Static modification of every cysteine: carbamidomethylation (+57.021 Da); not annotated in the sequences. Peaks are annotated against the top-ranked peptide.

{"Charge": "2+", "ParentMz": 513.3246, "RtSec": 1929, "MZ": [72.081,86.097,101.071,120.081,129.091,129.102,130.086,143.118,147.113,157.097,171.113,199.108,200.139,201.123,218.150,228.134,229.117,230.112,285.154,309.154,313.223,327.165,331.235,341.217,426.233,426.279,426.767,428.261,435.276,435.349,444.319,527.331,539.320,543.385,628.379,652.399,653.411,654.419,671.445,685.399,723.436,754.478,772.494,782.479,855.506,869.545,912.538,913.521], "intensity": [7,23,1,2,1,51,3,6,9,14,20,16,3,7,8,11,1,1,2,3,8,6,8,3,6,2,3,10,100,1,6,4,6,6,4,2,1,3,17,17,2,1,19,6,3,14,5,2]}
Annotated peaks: 147.113 y1 +K; 218.150 y2 +A; 331.235 y3 +L; 444.319 y4 +I; 543.385 y5 +V; 671.445 y6 +Q; 772.494 y7 +T; 869.545 y8 +P; 435.276 y8^2; 157.097 b2 +GV; 130.086 y1-NH3; 200.139 y2-H2O; 201.123 y2-NH3; 313.223 y3-H2O; 654.419 y6-NH3; 754.478 y7-H2O; 426.767 y8-NH3^2; 129.102 a2; 171.113 int. PT-CO; 199.108 int. PT; 228.134 int. QV; 230.112 int. TQ; 309.154 int. PTQ-H2O; 327.165 int. PTQ; 341.217 int. QVI; 426.233 int. VPTQ; 539.320 int. PTQVI; 652.399 int. PTQVIL; 72.081 imm(V); 86.097 imm(L/I); 101.071 imm(Q)
Sequences that fit:
#1 GVPTQVILAK (prob. 90%)
Monoisotopic mass: 1024.6281 Da; Precursor error: +6.4 ppm; Matched intensity: 85%; Backbone bonds with an ion: 8 of 9; Organism: Psylliodes chrysocephalus; Measured neutral mass: 1024.635 Da; Order taken from the database: G1-V2

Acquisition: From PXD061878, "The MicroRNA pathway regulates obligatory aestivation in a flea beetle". Source species: Psylliodes chrysocephalus. Conditions of this sample: material: whole body, adult females (pool of 4). The protein sample was treated with trypsin for digestion. The instrument in this experiment was Q Exactive; ions were fragmented by HCD.